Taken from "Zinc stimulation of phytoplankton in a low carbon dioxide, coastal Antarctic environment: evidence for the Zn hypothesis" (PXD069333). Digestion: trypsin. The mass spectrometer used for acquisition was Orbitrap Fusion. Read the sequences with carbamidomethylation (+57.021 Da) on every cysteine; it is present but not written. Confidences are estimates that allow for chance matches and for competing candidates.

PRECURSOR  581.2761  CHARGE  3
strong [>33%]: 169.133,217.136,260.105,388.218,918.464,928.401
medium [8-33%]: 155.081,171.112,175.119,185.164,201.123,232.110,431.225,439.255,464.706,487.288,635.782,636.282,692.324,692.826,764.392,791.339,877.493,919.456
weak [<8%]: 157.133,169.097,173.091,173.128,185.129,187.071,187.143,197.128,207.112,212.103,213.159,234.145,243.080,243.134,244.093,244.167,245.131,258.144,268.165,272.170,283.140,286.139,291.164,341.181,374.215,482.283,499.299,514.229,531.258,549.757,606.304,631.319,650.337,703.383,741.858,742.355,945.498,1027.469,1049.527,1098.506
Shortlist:
* VCVLGDAVHCEQAQR [0.99]
Molecular formula: C70H116N24O24S2 | Backbone bonds with an ion: 10 of 14 | Measured neutral mass: 1740.806 Da
Interpreted peaks: 175.12 is y1 | 374.22 is y3 | 631.32 is y5 | 791.34 is y6 | 928.40 is y7 | 464.71 is y7++ | 1027.47 is y8 | 1098.51 is y9 | 549.76 is y9++ | 635.78 is y11++ | 692.32 is y12++ | 741.86 is y13++ | 260.11 is b2 | 232.11 is a2 | 244.09 is internal-GDA | 286.14 is internal-LGD | 636.28 is y11++ M+1 | 692.83 is y12++ M+1 | 742.36 is y13++ M+1
Probable second peptide in the scan: IMGPNYVPGSK (2+), giving 234.15 is y2 | 245.13 is b2 | 291.16 is y3 | 388.22 is y4 | 487.29 is y5 | 764.39 is y7 | 918.46 is y9